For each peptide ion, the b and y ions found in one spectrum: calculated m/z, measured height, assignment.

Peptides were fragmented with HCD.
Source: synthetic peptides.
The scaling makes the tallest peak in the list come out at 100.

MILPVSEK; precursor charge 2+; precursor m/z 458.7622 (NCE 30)
- 147.113 5.4% "y(1)"
- 245.132 57.6% "b(2)"
- 276.155 3.5% "y(2)"
- 280.158 11.1% "y(5)(2+)"
- 336.700 7.3% "y(6)(2+)"
- 358.216 4.2% "b(3)"
- 363.187 27.1% "y(3)"
- 462.256 7.2% "y(4)"
- 559.309 100.0% "y(5)"
- 672.393 96.2% "y(6)"
- 785.477 20.4% "y(7)"

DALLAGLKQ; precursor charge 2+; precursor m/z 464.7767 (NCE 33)
- 147.076 25.1% "y(1)"
- 187.071 79.9% "b(2)"
- 258.661 0.3% "y(5)(2+)"
- 275.171 57.6% "y(2)"
- 300.155 100.0% "b(3)"
- 315.203 2.2% "y(6)(2+)"
- 371.745 1.0% "y(7)(2+)"
- 388.255 7.2% "y(3)"
- 413.239 11.4% "b(4)"
- 445.277 31.9% "y(4)"
- 484.277 1.7% "b(5)"
- 516.314 67.3% "y(5)"
- 541.298 4.6% "b(6)"
- 629.398 37.1% "y(6)"
- 654.382 0.7% "b(7)"
- 742.482 8.1% "y(7)"

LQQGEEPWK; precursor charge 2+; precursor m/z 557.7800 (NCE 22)
- 147.113 4.4% "y(1)"
- 242.150 79.1% "b(2)"
- 333.192 1.2% "y(2)"
- 370.208 13.4% "b(3)"
- 427.230 1.2% "b(4)"
- 430.245 14.4% "y(3)"
- 437.209 5.9% "y(7)(2+)"
- 501.238 19.2% "y(8)(2+)"
- 556.273 2.4% "b(5)"
- 559.287 8.1% "y(4)"
- 685.315 3.5% "b(6)"
- 688.330 2.6% "y(5)"
- 745.352 36.2% "y(6)"
- 782.368 0.2% "b(7)"
- 873.410 100.0% "y(7)"
- 968.447 2.7% "b(8)"
- 1001.469 2.5% "y(8)"

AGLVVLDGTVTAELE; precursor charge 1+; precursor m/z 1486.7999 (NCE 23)
- 668.398 16.9% "b(7)"
- 826.467 22.0% "b(9)"
- 925.535 47.5% "b(10)"
- 934.436 15.7% "y(9)"
- 1026.583 42.7% "b(11)"
- 1097.620 29.1% "b(12)"
- 1226.663 100.0% "b(13)"
- 1339.747 98.1% "b(14)"

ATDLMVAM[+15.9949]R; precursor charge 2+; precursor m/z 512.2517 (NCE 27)
- 173.092 26.9% "b(2)"
- 175.119 34.0% "y(1)"
- 288.119 48.1% "b(3)"
- 312.154 2.7% "y(5)(2+)"
- 322.154 4.9% "y(2)"
- 368.696 3.5% "y(6)(2+)"
- 393.191 39.1% "y(3)"
- 401.203 20.3% "b(4)"
- 492.260 81.8% "y(4)"
- 532.244 9.6% "b(5)"
- 623.300 100.0% "y(5)"
- 736.384 37.9% "y(6)"
- 851.411 67.8% "y(7)"
- 952.459 3.4% "y(8)"